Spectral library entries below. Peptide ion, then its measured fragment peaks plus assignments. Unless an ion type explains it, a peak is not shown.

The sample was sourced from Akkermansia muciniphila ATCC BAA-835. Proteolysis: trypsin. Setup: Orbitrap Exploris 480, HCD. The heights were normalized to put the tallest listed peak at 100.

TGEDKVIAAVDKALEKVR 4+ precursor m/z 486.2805
	131.082[10] a2
	159.076[17] b2
	175.119[9] y1
	244.129[17] DK internal
	353.218[6] y9+++
	376.898[7] y10+++
	400.575[6] y11+++
	402.281[10] y3
	403.143[7] b4
	422.274[21] y7++
	479.787[30] y8++
	529.327[36] y9++
	531.239[14] b5
	531.326[15] y4
	552.330[8] y15+++
	564.841[66] y10++
	595.348[6] y16+++
	600.359[100] y11++
	612.299[13] b6-H2O
	614.355[47] y17+++
	630.309[44] b6
	644.410[23] y5
	656.902[31] y12++
	706.434[16] y13++
	715.448[40] y6
	743.393[12] b7
	814.434[6] b8
	843.542[10] y7
	885.476[5] b9
	958.572[15] y8
Probability correct: 99%

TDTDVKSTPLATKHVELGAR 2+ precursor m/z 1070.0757
	175.118[10] y1
	217.081[12] b2
	303.178[8] y3
	415.146[10] b4-H2O
	416.260[15] y4
	433.156[41] b4
	504.229[17] a5
	514.214[10] b5-H2O
	532.224[34] b5
	545.306[11] y5
	644.376[9] y6
	729.337[7] b7-H2O
	740.419[7] y14++
	747.348[19] b7
	781.431[21] y7
	804.468[31] y15++
	830.388[24] b8-H2O
	848.397[28] b8
	853.999[39] y16++
	909.531[9] y8
	962.036[39] y18++
	1010.576[15] y9
	1061.075[29] prec-H2O++
	1061.566[51] prec-NH3++
	1081.607[12] y10
	1291.747[100] y12
	1392.799[22] y13
	1479.828[46] y14
	1607.927[11] y15
Probability correct: 99%